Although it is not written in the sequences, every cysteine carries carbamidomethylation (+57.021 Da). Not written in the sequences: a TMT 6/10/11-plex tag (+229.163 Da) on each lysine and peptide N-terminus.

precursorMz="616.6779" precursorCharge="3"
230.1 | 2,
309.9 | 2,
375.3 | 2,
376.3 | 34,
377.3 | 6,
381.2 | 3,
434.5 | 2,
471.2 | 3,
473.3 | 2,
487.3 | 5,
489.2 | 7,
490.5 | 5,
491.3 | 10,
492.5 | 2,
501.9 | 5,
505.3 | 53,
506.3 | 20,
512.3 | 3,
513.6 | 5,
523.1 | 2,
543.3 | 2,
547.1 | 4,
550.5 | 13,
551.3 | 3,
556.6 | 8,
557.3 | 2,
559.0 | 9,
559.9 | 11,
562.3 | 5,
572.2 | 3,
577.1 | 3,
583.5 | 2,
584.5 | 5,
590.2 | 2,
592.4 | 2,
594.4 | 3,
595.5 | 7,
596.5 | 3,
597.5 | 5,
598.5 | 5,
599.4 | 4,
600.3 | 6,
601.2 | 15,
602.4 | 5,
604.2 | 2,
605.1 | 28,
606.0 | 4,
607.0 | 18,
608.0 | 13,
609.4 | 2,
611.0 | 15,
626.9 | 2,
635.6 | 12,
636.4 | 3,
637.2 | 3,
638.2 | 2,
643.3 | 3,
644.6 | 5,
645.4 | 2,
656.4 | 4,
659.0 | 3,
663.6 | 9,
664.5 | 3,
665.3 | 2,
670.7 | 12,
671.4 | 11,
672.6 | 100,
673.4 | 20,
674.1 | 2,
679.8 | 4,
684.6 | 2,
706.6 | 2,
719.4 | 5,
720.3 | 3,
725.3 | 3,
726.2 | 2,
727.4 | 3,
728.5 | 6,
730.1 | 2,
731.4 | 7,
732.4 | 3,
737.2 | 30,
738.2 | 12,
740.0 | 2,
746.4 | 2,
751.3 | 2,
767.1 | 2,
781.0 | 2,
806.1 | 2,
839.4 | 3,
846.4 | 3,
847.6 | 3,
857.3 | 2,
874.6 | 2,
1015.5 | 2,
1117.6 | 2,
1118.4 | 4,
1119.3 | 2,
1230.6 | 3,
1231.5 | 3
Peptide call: GTTM[Oxidation]TPPADLIEK
Match probability: 0.99
Competing matches: -
Modifications: oxidation on M4
Cleavages seen: 8 of 12
Neutral mass: 1847.012 Da
Order taken from the database: G1-T3, P6-A8
Explained peaks: y1 = 376.3, y2 = 505.3, y4 = 731.4, y5 = 846.4, y9++ = 607.0, b3 = 489.2, b5 = 737.2, b9 = 1117.6, b9++ = 559.0, b10 = 1230.6, b11++ = 672.6, y2-H2O = 487.3, y3-H2O = 600.3, y3-NH3 = 601.2, y10-H2O++ = 671.4, b3-H2O = 471.2, b11-H2O++ = 663.6, p-H2O+++ = 611.0, y1 13C = 377.3, y2 13C = 506.3, y3-NH3 13C = 602.4, y4 13C = 732.4, b5 13C = 738.2, b10 13C = 1231.5

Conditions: In terms of species, the sample is from Homo sapiens. Protease used: trypsin. Instrument: Orbitrap Fusion (fragmentation by CID). The fragment scans are low resolution (about ±0.5 m/z).